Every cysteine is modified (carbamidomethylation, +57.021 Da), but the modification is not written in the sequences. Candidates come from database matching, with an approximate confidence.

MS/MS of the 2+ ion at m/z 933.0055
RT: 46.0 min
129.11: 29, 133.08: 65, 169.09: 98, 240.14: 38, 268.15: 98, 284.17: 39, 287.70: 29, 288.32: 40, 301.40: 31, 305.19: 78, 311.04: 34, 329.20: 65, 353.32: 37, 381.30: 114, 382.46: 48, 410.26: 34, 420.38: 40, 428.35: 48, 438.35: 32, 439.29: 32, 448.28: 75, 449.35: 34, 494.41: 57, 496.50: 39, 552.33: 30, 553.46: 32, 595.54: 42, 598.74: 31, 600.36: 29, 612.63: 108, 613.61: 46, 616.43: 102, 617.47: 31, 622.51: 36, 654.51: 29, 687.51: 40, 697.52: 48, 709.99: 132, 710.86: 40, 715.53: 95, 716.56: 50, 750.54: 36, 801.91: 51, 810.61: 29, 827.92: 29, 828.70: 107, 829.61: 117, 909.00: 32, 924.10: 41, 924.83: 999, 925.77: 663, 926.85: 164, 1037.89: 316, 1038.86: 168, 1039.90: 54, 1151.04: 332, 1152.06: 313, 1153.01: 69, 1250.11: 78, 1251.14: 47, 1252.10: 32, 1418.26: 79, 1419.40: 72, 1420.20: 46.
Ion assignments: b_3 at 288.32; a_4 at 420.38; b_4 at 448.28; y_5-NH3 at 595.54; y_5 at 612.63; y_5 iso1 at 613.61; b_6 at 616.43; b_6 iso1 at 617.47; a_7 at 687.51; b_7-H2O at 697.52; b_7 at 715.53; b_7 iso1 at 716.56; y_7 at 827.92; b_8 at 828.70; y_8 at 924.83; y_8 iso1 at 925.77; y_9 at 1037.89; y_10 at 1151.04; y_11 at 1250.11; y_11 iso1 at 1251.14; y_13 at 1418.26; y_13 iso1 at 1419.40
Ranked matches:
  DGDCPAVLIPSKPLVQR (prob. 99%)
PTMs: only the fixed ones
Intensity explained: 57%
Backbone bonds with an ion: 8 of 16
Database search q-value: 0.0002
Precursor neutral mass: 1863.996 Da
Residues the ladder does not order: D1-D3, P5-A6, S11-K12, P13-R17

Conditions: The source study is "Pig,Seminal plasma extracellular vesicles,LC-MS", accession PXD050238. Sample from Sus scrofa domesticus. Sample details: strain: Yorkshire; material: seminal plasma extracellular vesicles; extract: ultracentrifugation-isolated vesicles, urea lysis, FASP trypsin digest. Digestion protease: trypsin. Acquisition details: instrument Orbitrap Fusion, fragmentation HCD. Low-resolution MS/MS; allow 0.5 m/z on fragment masses.